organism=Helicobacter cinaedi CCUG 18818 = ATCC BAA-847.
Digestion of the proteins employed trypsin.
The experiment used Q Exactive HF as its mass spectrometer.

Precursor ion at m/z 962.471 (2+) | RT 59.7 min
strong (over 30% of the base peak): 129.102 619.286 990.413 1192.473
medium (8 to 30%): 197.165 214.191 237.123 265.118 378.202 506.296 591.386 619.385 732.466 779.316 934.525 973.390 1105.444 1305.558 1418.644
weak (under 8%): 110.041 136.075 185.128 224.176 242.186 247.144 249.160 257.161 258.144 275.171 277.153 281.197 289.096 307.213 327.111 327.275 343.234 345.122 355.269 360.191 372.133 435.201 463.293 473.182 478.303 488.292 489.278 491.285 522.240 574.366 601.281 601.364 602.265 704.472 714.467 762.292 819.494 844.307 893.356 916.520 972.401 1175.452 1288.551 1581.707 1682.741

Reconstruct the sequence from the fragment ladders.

Converting the precursor at m/z 962.471 (2+) to neutral mass gives 1922.927 Da.

From the C-terminus, the y series, with water plus one proton (19.018) as its origin:
y2 275.171: +256.153 = possibly K + Q (order not shown)
y3 435.201: +160.030 = C(+57.02)
y4 522.240: +87.039 = S
y5 619.286: +97.046 = P
y6 779.316: +160.030 = C(+57.02)
y7 893.356: +114.040 = N
y8 990.413: +97.057 = P
y9 1105.444: +115.031 = D
y10 1192.473: +87.029 = S
y11 1305.558: +113.085 = L/I
y12 1418.644: +113.086 = L/I
y13 1581.707: +163.063 = Y
y14 1682.741: +101.034 = T
MH+ - last y ion: 241.19 = possibly K + L/I (order not shown)

b ions: N-terminus first, starting mass one proton (1.007):
b2 242.186: +241.179 = possibly K + L/I (order not shown)
b3 343.234: +101.048 = T
b4 506.296: +163.062 = Y
b5 619.385: +113.089 = L/I
b6 732.466: +113.081 = L/I
b7 819.494: +87.028 = S
b8 934.525: +115.031 = D

Result: [241.179]TYLLSDPNC[Carbamidomethyl]PSC[Carbamidomethyl][256.153], incomplete where a mass is shown. Read L as L or I.

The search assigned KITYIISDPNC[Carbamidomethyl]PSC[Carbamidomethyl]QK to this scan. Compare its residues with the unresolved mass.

241.179 Da is KI, whose residues add up to 241.179.
256.153 Da is QK, whose residues add up to 256.154.
Calculated mass 1922.923 Da; observed 1922.927 Da.

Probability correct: 99%
Explained peaks: y_1-H2O at 129.102, imm Y at 136.075, a_2 at 214.191, b_2-H2O at 224.176, int TY-CO at 237.123, b_2 at 242.186, int YI-CO at 249.160, y_2-H2O at 257.161, y_2-NH3 at 258.144, int TY at 265.118, y_2 at 275.171, int YI at 277.153, int C[Carbamidomethyl]Q at 289.096, int C[Carbamidomethyl]PS-H2O at 327.111, b_3 at 343.234, int C[Carbamidomethyl]PS at 345.122, int ITY-H2O at 360.191, int PNC[Carbamidomethyl] at 372.133, int ITY at 378.202, y_3 at 435.201, int PSC[Carbamidomethyl]Q at 473.182, a_4 at 478.303, b_4-H2O at 488.292, b_4-NH3 at 489.278, int ITYI at 491.285, b_4 at 506.296, y_4 at 522.240, a_5 at 591.386, y_5-H2O at 601.281, b_5-H2O at 601.364, y_5-NH3 at 602.265, y_5 at 619.286, b_5 at 619.385, a_6 at 704.472, b_6 at 732.466, y_6-NH3 at 762.292, y_6 at 779.316, b_7 at 819.494, y_7 at 893.356, b_8-H2O at 916.520, b_8 at 934.525, y_8-H2O at 972.401, y_8-NH3 at 973.390, y_8 at 990.413, y_9 at 1105.444, y_10-NH3 at 1175.452, y_10 at 1192.473, y_11 at 1305.558, y_12 at 1418.644, y_13 at 1581.707, y_14 at 1682.741